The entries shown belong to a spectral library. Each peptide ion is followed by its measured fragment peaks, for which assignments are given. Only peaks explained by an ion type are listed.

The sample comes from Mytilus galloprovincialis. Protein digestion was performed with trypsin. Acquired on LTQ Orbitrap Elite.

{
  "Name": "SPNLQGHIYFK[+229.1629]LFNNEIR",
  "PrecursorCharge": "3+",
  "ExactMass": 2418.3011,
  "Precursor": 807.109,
  "x": [110.071, 120.081, 136.076, 157.097, 167.081, 175.119, 185.092, 230.170, 282.109, 288.203, 299.135, 323.145, 412.219, 668.396, 786.933, 792.395, 905.471, 940.520, 1572.848],
  "i": [67, 16, 14, 61, 17, 47, 43, 100, 15, 38, 36, 15, 16, 10, 12, 16, 11, 10, 44],
  "assignment": ["H immonium", "F immonium", "Y immonium", "a2", "b2-H2O", "y1", "b2", "intact tag", "b3-NH3", "y2", "b3", "QGH internal", "b4", "YFK[+229.1629] internal", "y10²⁺", "y6", "y7", "y13²⁺", "y10"]
}
ID confidence: 99%

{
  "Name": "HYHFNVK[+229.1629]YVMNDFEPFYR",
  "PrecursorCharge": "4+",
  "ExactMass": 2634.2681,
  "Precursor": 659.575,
  "x": [110.071, 120.081, 136.076, 158.092, 175.119, 217.134, 230.077, 230.170, 245.129, 257.140, 273.135, 283.143, 285.134, 301.129, 321.155, 338.182, 361.117, 420.177, 438.189, 448.198, 468.224, 485.250, 565.277, 571.377, 582.303, 693.333, 699.300, 711.344, 718.445, 734.436, 798.369, 858.414, 973.438, 1087.477, 1155.624, 1218.519, 1318.682],
  "i": [44, 74, 40, 8, 25, 21, 7, 55, 11, 8, 31, 8, 11, 45, 17, 11, 4, 38, 16, 5, 7, 20, 13, 9, 100, 6, 33, 11, 7, 5, 8, 17, 4, 8, 23, 6, 9],
  "assignment": ["H immonium", "F immonium", "Y immonium", "y1-NH3", "y1", "PF-CO internal", "ND internal", "intact tag", "PF internal", "HF-CO internal", "a2", "y4-NH3²⁺", "HF internal", "b2", "y2-NH3", "y2", "MND internal", "b3-H2O", "b3", "YHF internal", "y3-NH3", "y3", "y4-NH3", "NVK[+229.1629] internal", "y4", "y5-H2O", "b5", "y5", "FNVK[+229.1629] internal", "NVK[+229.1629]Y internal", "b6", "y6", "y7", "y8", "b7", "y9", "b8"]
}
ID confidence: 99%